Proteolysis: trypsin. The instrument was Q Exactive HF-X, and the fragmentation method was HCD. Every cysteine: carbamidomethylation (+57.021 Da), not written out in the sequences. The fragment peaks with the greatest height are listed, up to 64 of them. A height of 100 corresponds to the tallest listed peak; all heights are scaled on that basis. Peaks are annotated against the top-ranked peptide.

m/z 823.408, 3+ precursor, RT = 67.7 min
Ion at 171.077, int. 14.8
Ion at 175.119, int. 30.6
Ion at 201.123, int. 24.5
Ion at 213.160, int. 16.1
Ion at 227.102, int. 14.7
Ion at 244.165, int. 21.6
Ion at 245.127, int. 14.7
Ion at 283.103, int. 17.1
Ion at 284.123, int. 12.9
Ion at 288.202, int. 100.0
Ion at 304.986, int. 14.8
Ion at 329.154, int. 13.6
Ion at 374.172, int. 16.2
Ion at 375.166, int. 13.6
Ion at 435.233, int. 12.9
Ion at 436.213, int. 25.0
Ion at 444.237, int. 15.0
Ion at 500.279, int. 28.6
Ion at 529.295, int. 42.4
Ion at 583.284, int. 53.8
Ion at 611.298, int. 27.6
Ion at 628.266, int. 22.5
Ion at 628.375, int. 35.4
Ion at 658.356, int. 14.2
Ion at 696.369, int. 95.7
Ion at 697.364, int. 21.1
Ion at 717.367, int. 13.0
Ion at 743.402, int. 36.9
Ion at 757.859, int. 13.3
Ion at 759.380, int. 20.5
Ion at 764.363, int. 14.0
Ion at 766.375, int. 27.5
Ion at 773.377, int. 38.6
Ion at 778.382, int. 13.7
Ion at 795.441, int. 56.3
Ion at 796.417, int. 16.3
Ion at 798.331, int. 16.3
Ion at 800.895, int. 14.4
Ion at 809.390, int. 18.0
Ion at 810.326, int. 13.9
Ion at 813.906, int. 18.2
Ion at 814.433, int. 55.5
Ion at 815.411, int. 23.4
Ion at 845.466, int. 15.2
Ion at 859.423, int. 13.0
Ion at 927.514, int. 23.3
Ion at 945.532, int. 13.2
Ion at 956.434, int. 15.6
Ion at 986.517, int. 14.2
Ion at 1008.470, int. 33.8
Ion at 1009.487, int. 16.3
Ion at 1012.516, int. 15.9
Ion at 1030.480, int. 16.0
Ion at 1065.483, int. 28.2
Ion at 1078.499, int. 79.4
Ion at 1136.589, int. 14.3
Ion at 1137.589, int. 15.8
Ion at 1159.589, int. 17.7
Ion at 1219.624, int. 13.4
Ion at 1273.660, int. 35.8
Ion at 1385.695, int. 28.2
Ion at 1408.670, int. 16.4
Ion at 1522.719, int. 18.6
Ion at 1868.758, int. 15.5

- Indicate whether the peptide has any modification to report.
  No modification to report.

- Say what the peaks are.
  175.119: y1 +R; 288.202: y2 +L; 500.279: y4 +PD; 628.375: y5 +K; 743.402: y6 +D; 814.433: y7 +A; 927.514: y8 +L; 1219.624: y10 +EY; 1522.719: y13 +TSD; 956.434: y16^2 +EEM; 1078.499: y18^2 +PF; 796.417: y7-H2O; 1030.480: b9-NH3; 374.172: int(PFE)

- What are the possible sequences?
  ALKPFEEMTSDEYLADKPDLR (confident)

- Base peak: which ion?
  m/z 288.202 is labelled y2, which refers to the last 2 residues (LR), charge 1+.

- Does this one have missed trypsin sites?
  No site was missed.

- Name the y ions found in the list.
  y1, y2, y4, y5, y6, y7, y8, y10, y13, y16 and y18.

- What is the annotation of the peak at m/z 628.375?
  It is y5 at m/z 628.375: the last 5 residues (KPDLR), charge 1+.